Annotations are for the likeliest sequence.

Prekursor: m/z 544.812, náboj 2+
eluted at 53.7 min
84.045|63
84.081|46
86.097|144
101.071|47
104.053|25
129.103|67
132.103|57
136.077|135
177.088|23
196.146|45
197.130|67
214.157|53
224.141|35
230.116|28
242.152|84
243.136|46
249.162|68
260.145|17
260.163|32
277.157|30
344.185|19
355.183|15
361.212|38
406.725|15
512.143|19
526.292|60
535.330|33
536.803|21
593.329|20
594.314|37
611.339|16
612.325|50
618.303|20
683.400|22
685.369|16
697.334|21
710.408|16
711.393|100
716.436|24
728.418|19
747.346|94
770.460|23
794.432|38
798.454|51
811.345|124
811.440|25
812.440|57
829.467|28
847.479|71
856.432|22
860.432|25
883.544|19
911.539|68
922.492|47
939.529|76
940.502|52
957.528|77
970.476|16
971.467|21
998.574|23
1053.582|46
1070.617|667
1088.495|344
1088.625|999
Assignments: y1 at 132.10; y2 at 260.16; y3 at 361.21; y6 at 716.44; y7 at 847.48; b2 at 242.15; b6 at 728.42; b7 at 829.47; b8 at 957.53; y2-NH3 at 243.14; y3-NH3 at 344.19; b2-H2O at 224.14; b3-H2O at 355.18; b5-H2O at 611.34; b5-NH3 at 612.33; b6-H2O at 710.41; b6-NH3 at 711.39; b7-NH3 at 812.44; b7-NH3²⁺ at 406.73; b8-NH3 at 940.50; a1 at 101.07; a2 at 214.16; prec at 1088.63; immonium Q-NH3 at 84.05; immonium K-NH3 at 84.08; immonium L/I at 86.10; immonium M at 104.05
Best candidate: QLMKQVTQL (confidence 99%)
Calculated monoisotopic mass: 1087.6060 Da
Share of listed intensity explained: 47%
Backbone bonds with an ion: 5 of 8
From protein: Eukaryotic translation initiation factor 4 gamma 1 (EIF4G1, Q04637)
Taxon: Homo sapiens
Measured neutral mass: 1087.609 Da

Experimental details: Species of origin: Homo sapiens. Recorded for this sample: run type: fraction series; strain: SK-N-MC expressing HLA-A*02:01; material: cells; health: Ewing sarcoma; treatment: untreated; extract: HLA class I peptides (bb7.2 immunoprecipitation); fraction: 9. No protease was used to prepare these peptides. For these measurements the instrument was Orbitrap Fusion.